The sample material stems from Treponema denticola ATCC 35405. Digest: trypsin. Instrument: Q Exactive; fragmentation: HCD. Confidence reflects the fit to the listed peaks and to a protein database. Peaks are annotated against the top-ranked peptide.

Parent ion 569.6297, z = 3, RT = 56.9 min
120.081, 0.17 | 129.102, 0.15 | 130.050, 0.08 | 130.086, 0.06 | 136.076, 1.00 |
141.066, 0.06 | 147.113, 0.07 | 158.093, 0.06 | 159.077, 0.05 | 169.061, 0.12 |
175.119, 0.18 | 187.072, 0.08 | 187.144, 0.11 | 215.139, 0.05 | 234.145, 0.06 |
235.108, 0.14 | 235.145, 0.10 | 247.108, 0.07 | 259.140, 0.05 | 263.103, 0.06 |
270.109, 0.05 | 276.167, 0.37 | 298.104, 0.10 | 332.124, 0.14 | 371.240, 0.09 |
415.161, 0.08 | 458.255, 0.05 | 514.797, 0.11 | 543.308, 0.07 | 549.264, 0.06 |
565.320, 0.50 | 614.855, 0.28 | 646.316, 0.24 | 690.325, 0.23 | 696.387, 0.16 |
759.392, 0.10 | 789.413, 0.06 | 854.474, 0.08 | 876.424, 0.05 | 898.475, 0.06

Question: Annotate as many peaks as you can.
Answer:
y1 +R: 175.119
y2 +T: 276.167
y5 +SGE: 549.264
y6 +P: 646.316
y8++ +RL: 458.255
y9++ +I: 514.797
y10++ +T: 565.320
y11++ +V: 614.855
y12++ +Y: 696.387
y14++ +GE: 789.413
b2 +EG: 187.072
y1-NH3: 158.093
y2-NH3: 259.140
y8-NH3: 898.475
b2-H2O: 169.061
b3-H2O: 298.104
a2: 159.077
internal-TI-CO: 187.144
internal-TI: 215.139
internal-TIR: 371.240
immonium Y: 136.076

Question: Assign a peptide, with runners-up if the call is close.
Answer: EGEYVTIRLPSGETR
Reliability: 0.99

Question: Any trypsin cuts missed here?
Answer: Count: 1. Location: after R8.

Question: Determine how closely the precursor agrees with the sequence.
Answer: The calculated m/z equals 569.6284; accordingly, the error equals +2.2 ppm.

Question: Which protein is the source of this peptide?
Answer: Large ribosomal subunit protein uL2 (rplB, Q73PM9), residues 168 to 182.